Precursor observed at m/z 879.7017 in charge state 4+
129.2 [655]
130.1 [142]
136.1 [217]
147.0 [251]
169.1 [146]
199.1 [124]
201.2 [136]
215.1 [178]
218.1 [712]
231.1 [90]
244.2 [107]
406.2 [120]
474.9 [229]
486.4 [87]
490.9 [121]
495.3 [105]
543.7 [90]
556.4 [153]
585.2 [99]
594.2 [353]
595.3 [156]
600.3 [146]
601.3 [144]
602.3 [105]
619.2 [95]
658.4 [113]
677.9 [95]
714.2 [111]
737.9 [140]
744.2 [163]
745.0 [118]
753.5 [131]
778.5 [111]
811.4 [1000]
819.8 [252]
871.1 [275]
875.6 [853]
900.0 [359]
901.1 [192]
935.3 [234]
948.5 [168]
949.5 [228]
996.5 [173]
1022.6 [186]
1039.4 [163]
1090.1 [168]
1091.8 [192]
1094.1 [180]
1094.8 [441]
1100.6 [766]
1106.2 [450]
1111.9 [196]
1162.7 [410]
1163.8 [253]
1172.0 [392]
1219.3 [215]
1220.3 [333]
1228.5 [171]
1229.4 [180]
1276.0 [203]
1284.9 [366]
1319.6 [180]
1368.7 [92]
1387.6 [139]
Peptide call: ELKDDLKGDLSGNFEHIMVSLILHPAYFDAK
Probability: 90%
Could also be: none found
Modifications: none | Elemental formula: C160H247N39O48S | Precursor error: -0.8 ppm | Share of listed intensity explained: 49% | Precursor neutral mass: 3514.778 Da
Annotation: {"811.4": "y7", "1100.6": "b29^3+", "218.1": "y2", "129.2": "y1-H2O", "1106.2": "b20-H2O^2+", "1162.7": "b21-H2O^2+", "1172.0": "b21^2+", "1284.9": "b23^2+", "900.0": "b16^2+", "147.0": "y1", "474.9": "y8^2+", "136.1": "immonium Y", "1219.3": "b22-H2O^2+", "215.1": "a2", "996.5": "b9-H2O", "1228.5": "b22^2+", "948.5": "y8", "201.2": "y2-NH3", "406.2": "y7^2+", "714.2": "y6 or b6", "619.2": "y16^3+", "1368.7": "b13-NH3", "486.4": "b4"}

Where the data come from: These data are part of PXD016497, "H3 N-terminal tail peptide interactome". This one is from Xenopus laevis. Sample details: material: egg extract; extract: biotinylated H3.3 N-terminal tail peptide pull-down, streptavidin beads. The digesting enzyme was trypsin. Acquisition: HCD on Orbitrap Fusion. Expect fragment mass errors of up to 0.5 m/z.